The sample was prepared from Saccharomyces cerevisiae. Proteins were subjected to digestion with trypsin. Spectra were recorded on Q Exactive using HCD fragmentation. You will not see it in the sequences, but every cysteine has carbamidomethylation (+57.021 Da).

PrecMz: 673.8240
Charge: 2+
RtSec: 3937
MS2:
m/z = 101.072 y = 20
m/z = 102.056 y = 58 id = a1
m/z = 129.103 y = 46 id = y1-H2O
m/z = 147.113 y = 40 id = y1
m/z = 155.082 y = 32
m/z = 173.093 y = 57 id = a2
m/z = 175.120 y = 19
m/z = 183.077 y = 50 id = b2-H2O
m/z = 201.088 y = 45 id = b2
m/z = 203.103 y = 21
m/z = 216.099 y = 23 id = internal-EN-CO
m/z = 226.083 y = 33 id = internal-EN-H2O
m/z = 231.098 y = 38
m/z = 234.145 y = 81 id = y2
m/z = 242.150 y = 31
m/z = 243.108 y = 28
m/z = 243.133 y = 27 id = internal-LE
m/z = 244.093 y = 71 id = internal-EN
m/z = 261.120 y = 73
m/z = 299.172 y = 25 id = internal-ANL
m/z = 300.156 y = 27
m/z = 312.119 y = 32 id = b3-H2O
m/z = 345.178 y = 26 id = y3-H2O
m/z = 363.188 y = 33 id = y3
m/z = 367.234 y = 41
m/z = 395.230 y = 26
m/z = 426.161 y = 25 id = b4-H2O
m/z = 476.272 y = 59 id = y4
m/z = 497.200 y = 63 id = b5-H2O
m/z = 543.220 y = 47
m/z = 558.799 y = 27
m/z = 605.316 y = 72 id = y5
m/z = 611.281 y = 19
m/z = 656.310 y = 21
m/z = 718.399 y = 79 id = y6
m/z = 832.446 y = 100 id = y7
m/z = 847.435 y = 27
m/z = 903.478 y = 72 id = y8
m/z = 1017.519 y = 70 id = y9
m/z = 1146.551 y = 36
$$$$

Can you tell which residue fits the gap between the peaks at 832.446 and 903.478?
The gap equals 71.032 and corresponds to alanine (A), which has a residue mass of 71.037.

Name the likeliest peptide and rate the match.
EAENANLELESK
Est. probability: 0.99
Other candidates: none found

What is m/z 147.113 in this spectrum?
Ion y1 is the peak at m/z 147.113: the last residue (K), charge 1+.

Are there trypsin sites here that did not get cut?
None.

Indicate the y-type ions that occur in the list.
y1, y2, y3, y4, y5, y6, y7, y8 and y9.

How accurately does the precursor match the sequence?
Theoretical m/z = 673.8253, thus error = -2.0 ppm.